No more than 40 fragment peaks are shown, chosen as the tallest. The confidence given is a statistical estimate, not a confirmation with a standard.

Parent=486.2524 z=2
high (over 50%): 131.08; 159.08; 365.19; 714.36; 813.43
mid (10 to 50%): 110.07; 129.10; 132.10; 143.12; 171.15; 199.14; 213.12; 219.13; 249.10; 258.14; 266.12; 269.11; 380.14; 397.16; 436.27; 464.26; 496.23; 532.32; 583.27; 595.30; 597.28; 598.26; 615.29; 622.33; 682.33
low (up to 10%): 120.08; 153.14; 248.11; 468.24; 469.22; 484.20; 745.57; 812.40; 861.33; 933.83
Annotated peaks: 132.10 [y1 +L]; 219.13 [y2 +S]; 615.29 [y5 +QHM]; 714.36 [y6 +V]; 813.43 [y7 +V]; 159.08 [b2 +SA]; 258.14 [b3 +V]; 622.33 [b6 +VQH]; 469.22 [y4-H2O]; 597.28 [y5-H2O]; 598.26 [y5-NH3]; 131.08 [a2]; 171.15 [int VV-CO]; 199.14 [int VV]; 266.12 [int QH]; 269.11 [int HM]; 365.19 [int VQH]; 397.16 [int QHM]; 464.26 [int VVQH]; 484.20 [int QHMS]; 496.23 [int VQHM]; 110.07 [immonium H]
Interpretation: SAVVQHMSL 0.99
Modified residues: none
Molecular formula: C41H70N12O13S
Calculated mass: 970.4906 Da
Mass error: -0.4 ppm
Backbone bonds with an ion: 6 of 8
Taxon: Homo sapiens
Precursor neutral mass: 970.490 Da
Stretches of unproven order: S1-A2, Q5-H6

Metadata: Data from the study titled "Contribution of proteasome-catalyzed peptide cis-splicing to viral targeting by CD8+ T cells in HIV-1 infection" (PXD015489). This one is from Homo sapiens. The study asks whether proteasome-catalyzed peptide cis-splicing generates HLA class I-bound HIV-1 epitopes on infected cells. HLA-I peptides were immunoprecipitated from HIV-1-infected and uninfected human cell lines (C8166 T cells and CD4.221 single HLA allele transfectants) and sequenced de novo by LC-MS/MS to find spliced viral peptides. Recorded for this sample: strain: CD4.221 HLA-C*03:03 transfectant; material: B cell line cells; treatment: HIV-1 NL4-3 infection; extract: HLA class I-bound peptides (W6/32 immunoprecipitation). The peptides were measured without protease digestion. Measurements were performed with Orbitrap Fusion Lumos as the instrument.